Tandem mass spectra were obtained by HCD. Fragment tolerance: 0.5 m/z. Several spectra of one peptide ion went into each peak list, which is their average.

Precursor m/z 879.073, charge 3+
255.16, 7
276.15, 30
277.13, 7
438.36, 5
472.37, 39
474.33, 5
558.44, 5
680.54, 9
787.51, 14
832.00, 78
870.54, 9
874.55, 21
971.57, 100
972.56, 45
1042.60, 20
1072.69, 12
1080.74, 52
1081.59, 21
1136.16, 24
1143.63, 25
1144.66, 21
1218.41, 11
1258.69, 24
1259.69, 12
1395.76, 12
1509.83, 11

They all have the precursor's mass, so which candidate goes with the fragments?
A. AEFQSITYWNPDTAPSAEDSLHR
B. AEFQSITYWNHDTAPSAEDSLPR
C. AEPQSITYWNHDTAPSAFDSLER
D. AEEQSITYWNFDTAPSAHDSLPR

Candidate B.

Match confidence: high
Fragment matches:
ion	m/z
y2-NH3+	255.16
y4+	472.37
b11-H2O++	680.54
y7+	787.51
y8+	874.55
y9+	971.57
y9+ M+1	972.56
y10+	1042.60
y19++	1080.74
y11+	1143.63
y21++	1218.41
y12+	1258.69
y12+ M+1	1259.69
y13+	1395.76
y14+	1509.83